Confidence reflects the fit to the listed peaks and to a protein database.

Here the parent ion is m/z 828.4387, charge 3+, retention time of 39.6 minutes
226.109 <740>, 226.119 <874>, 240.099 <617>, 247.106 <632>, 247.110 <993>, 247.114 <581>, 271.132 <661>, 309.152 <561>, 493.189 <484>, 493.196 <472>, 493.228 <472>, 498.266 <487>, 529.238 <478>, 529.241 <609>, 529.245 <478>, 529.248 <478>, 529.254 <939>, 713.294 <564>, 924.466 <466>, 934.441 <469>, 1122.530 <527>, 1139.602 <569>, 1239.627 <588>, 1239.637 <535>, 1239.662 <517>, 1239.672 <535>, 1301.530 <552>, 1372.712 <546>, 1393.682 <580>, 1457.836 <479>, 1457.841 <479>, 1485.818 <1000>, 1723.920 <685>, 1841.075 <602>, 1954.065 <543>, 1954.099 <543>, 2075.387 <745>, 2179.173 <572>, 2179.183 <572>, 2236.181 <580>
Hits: {"KMRMATPLLMQALPMGALPQGPM": "60%", "another sequence or form": "40%"}
Identified fragments: y2 at 247.110; y5 at 529.245; b4-H2O at 529.254; b12 at 1372.712; b13 at 1485.818

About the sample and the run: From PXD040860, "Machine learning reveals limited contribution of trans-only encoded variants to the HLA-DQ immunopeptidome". Derived from Homo sapiens. HLA-DQ-bound peptides were purified with an HLA-DQ-specific antibody from 16 HLA-homozygous B lymphoblastoid cell lines covering 14 frequent HLA-DQ molecules. The data were used to train and evaluate a peptide presentation predictor and to test whether trans-only HLA-DQ alpha/beta variants contribute to the HLA-DQ immunopeptidome. Each cell line's eluate was fractionated by reversed-phase HPLC, and each fraction was run separately. Recorded for this sample: run type: fraction series; strain: IHW09023; material: HLA-homozygous B lymphoblastoid cells; medium: RPMI with 15% fetal bovine serum and sodium pyruvate; extract: HLA-DQ-bound peptides (SPVL3 antibody affinity eluate); fraction: RP-HPLC fraction 26. Was there a digestion step? No, the peptides were measured without protease treatment. The measurements were made on TripleTOF 5600.